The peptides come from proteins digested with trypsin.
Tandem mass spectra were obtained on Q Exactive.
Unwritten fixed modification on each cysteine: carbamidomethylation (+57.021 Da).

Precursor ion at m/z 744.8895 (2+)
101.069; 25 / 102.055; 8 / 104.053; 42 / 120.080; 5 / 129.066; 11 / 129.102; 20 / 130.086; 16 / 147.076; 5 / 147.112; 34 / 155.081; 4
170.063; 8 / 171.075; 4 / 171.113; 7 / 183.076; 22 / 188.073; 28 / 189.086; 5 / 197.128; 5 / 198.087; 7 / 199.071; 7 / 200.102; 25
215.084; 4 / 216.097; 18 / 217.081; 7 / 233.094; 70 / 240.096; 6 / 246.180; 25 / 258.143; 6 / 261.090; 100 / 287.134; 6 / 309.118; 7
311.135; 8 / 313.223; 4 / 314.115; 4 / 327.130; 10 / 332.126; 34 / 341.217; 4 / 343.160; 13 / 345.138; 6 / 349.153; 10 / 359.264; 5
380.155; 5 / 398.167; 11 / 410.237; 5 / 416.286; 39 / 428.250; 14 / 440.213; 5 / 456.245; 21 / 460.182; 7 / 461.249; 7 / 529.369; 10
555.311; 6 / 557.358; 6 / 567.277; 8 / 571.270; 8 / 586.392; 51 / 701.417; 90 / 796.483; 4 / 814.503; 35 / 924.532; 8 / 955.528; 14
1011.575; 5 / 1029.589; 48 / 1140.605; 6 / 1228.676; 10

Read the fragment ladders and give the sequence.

Taking the precursor at m/z 744.8895 with its charge of 2+, we get a neutral mass of 1487.764 Da.

The y series goes from the C-terminus, and its starting value is water plus a proton (19.018):
y1 147.112: +128.094 = K
y2 246.180: +99.068 = V
y3 359.264: +113.084 = L/I
y4 416.286: +57.022 = G
y5 529.369: +113.083 = L/I
y6 586.392: +57.023 = G
y7 701.417: +115.025 = a mass that would fit D
y8 814.503: +113.086 = L/I
y10 1029.589: +215.086 = a gap consistent with N + T, or Q + S
y12 1228.676: +199.087 = a gap consistent with A + Q
From the last y ion up to MH+: 260.10 = a gap consistent with E + M

b ladder from the N-terminus, baseline proton = 1.007:
b2 261.090: +260.083 = a gap consistent with E + M
b3 332.126: +71.036 = A
b4 460.182: +128.056 = Q

Partial sequence: <gap 260.083>AQ<gap 215.086>L<gap 115.025>GLGLVK. Read L as L or I.

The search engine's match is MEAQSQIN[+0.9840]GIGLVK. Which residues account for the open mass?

260.083 = ME (calculated 260.083)
215.086 = SQ (calculated 215.091)
115.025 = N[+0.9840] (calculated 115.027)
Whole peptide: calculated 1487.765 Da, measured 1487.764.

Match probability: 0.99
Interpreted peaks: 147.11 (y1), 246.18 (y2), 359.26 (y3), 416.29 (y4), 529.37 (y5), 586.39 (y6), 701.42 (y7), 814.50 (y8), 1029.59 (y10), 1228.68 (y12), 261.09 (b2), 332.13 (b3), 460.18 (b4), 129.10 (y1-18), 130.09 (y1-17), 1011.58 (y10-18), 314.12 (b3-18), 233.09 (a2), 171.11 (GI internal), 198.09 (QS-18 internal), 200.10 (AQ internal), 216.10 (QS internal), 287.13 (AQS internal), 341.22 (GIGL internal), 343.16 (N[+0.9840]GIG internal), 102.06 (immonium E), 104.05 (immonium M)